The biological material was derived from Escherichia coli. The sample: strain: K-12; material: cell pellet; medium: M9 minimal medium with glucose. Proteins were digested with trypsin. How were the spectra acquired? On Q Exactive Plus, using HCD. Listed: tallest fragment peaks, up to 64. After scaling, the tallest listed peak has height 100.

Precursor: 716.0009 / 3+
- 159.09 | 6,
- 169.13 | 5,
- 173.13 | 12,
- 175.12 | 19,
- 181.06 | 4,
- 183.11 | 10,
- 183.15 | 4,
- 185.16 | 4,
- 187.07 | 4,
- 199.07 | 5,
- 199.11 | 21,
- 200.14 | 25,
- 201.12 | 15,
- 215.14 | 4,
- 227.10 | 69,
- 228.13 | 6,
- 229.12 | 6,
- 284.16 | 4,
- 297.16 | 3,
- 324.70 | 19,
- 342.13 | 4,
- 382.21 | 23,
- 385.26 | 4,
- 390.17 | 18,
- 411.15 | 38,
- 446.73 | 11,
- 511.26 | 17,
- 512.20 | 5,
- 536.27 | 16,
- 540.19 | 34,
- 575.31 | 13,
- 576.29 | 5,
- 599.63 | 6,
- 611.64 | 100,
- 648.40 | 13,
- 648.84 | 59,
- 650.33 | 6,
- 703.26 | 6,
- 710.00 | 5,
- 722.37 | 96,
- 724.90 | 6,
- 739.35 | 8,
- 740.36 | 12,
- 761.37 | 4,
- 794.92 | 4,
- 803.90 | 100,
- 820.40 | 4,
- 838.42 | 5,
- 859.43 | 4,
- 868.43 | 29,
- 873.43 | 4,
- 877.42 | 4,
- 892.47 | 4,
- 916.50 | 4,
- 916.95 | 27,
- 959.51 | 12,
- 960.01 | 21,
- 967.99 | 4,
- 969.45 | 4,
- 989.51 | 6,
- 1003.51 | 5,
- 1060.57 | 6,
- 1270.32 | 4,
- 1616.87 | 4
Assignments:
y1 +R: 175.12
y5: 648.40
y5++: 324.70
y6++ +D: 382.21
y7 +E: 892.47
y7++: 446.73
y8++ +E: 511.26
y9++ +K: 575.31
y10++ +F: 648.84
y11++ +F: 722.37
y12++ +Y: 803.90
y13++ +E: 868.43
y14++ +P: 916.95
y14+++: 611.64
b2 +(pyro)-QS: 199.07
b4 +DP: 411.15
b5 +E: 540.19
b6 +Y: 703.26
b2-H2O: 181.06
a5: 512.20
prec-H2O+++: 710.00
internal PE-CO: 199.11
internal PE: 227.10
internal DPE: 342.13
internal PEY: 390.17
Sequence: (pyro)-QSDPEYFFKEEDRLFGR
Posterior probability: 99%
Theoretical neutral mass: 2144.9803 Da
Mass error: +0.2 ppm
Bonds covered: 12 of 16
From protein: Tyrosine--tRNA ligase (tyrS, P0AGK0)
Observed mass: 2144.981 Da
Residues whose order the peaks leave open: Q1-S2, R13-G16